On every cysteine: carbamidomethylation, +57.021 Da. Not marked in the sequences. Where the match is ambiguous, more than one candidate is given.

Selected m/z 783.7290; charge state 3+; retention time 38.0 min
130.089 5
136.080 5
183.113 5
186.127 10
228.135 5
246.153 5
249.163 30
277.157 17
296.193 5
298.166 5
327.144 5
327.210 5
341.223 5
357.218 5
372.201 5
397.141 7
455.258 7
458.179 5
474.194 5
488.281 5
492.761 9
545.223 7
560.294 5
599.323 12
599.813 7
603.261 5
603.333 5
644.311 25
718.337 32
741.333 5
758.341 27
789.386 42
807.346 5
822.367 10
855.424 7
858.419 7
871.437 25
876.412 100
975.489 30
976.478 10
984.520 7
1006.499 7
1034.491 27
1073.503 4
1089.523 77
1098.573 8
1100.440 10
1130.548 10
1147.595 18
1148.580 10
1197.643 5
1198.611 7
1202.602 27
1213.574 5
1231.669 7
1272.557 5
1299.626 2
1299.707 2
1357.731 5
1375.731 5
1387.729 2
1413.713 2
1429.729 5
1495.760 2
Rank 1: LYPNDFAVNLINVSADDLEAR - near certain, 99%
Modified residues: none
Theoretical neutral mass: 2348.1648 Da
Precursor mass error: +0.1 ppm
Share of listed intensity explained: 56%
Residues the ladder does not order: L1-Y2, P3-V8, L18-E19, A20-R21
Fragment ions: 876.41 (y8+), 1089.52 (y10+), 789.39 (y7+), 718.34 (y6+), 975.49 (y9+), 249.16 (a2+), 1034.49 (b9+), 1202.60 (y11+), 1147.60 (b10+), 277.16 (b2+), 1130.55 (b10-NH3+), 1006.50 (a9+), 228.14 (NL internal), 246.15 (y2+), 488.28 (y4+), 1429.73 (y13+)

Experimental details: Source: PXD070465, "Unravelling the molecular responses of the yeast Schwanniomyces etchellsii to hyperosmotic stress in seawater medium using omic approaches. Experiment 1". Experimental condition: organism: Schwanniomyces etchellsii; strain: CECT 11406; material: yeast cells. The digesting enzyme was trypsin. The instrument was TripleTOF 6600+.